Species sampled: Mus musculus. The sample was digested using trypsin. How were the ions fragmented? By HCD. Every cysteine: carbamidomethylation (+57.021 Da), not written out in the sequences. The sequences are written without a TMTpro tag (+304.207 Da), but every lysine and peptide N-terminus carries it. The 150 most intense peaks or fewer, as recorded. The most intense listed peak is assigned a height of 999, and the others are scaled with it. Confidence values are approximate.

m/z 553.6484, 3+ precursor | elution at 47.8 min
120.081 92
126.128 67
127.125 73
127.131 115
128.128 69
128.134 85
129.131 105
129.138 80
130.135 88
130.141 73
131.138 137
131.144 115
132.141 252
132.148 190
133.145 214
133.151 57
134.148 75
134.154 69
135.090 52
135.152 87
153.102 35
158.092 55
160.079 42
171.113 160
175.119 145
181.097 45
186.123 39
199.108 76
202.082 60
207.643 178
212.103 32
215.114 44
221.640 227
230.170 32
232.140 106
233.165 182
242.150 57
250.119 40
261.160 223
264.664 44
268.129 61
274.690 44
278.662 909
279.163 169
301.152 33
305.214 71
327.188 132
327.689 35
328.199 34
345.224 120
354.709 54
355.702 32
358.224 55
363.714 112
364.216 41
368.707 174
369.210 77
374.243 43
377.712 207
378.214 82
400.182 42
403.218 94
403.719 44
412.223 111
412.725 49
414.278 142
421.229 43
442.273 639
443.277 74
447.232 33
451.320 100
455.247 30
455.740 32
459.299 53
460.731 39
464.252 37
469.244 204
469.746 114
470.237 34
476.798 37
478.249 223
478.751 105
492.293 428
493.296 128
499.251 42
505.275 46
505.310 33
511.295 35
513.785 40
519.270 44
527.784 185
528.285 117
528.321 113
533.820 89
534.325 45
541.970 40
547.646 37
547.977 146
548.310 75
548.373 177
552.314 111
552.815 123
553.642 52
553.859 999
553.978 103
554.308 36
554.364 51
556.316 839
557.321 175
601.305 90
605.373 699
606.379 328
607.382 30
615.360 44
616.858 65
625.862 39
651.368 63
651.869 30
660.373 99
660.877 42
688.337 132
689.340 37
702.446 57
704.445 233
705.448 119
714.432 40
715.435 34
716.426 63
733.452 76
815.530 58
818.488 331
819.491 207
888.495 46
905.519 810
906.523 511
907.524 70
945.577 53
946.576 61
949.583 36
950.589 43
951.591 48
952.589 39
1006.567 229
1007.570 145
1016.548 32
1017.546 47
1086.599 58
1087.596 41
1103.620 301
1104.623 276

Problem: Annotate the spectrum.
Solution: 120.081 is imm F; 126.128 is tag reporter; 127.125 is tag reporter; 127.131 is tag reporter; 128.128 is tag reporter; 128.134 is tag reporter; 129.131 is tag reporter; 129.138 is tag reporter; 130.135 is tag reporter; 130.141 is tag reporter; 131.138 is tag reporter; 131.144 is tag reporter; 132.141 is tag reporter; 132.148 is tag reporter; 133.145 is tag reporter; 133.151 is tag reporter; 134.148 is tag reporter; 134.154 is tag reporter; 135.152 is tag reporter; 158.092 is y1-NH3; 171.113 is internal LG; 175.119 is y1; 181.097 is internal PT-H2O; 199.108 is internal PT; 202.082 is internal SN; 212.103 is internal NP; 215.114 is y2-NH3; 221.640 is b1²⁺; 232.140 is y2; 233.165 is internal LF-CO; 261.160 is internal LF; 278.662 is b2²⁺; 279.163 is b2²⁺ isotope; 301.152 is internal SNV; 305.214 is intact tag; 327.188 is b3²⁺; 327.689 is b3²⁺ isotope; 328.199 is y3-NH3; 345.224 is y3; 368.707 is b4-H2O²⁺; 369.210 is b4-H2O²⁺ isotope; 374.243 is internal LFL; 377.712 is b4²⁺; 378.214 is b4²⁺ isotope; 400.182 is internal NPTS; 412.223 is b5-H2O²⁺; 412.725 is b5-H2O²⁺ isotope; 414.278 is a1; 421.229 is b5²⁺; 442.273 is b1; 443.277 is b1 isotope; 469.244 is b6-H2O²⁺; 469.746 is b6-H2O²⁺ isotope; 478.249 is b6²⁺; 478.751 is b6²⁺ isotope; 492.293 is y4; 493.296 is y4 isotope; 499.251 is internal PTSNV; 519.270 is b7-NH3²⁺; 527.784 is b7²⁺; 528.285 is b7²⁺ isotope; 528.321 is a2; 547.646 is parent-H2O³⁺; 547.977 is parent-NH3³⁺; 548.310 is parent-NH3³⁺ isotope; 556.316 is b2; 557.321 is b2 isotope; 605.373 is y5; 606.379 is y5 isotope; 607.382 is y5 2nd isotope; 704.445 is y6; 705.448 is y6 isotope; 818.488 is y7; 819.491 is y7 isotope; 888.495 is y8-NH3; 905.519 is y8; 906.523 is y8 isotope; 907.524 is y8 2nd isotope; 1006.567 is y9; 1007.570 is y9 isotope; 1086.599 is y10-NH3; 1087.596 is y10-NH3 isotope; 1103.620 is y10; 1104.623 is y10 isotope

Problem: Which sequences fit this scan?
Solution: HNPTSNVLFLGR, 99%

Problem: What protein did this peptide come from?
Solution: Leukocyte elastase inhibitor A (Serpinb1a, Q9D154), residues 364 to 375.

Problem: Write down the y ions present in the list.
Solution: y1, y2, y3, y4, y5, y6, y7, y8, y9 and y10.

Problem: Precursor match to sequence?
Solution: Error in ppm: +0.5 (calculated m/z 553.6481).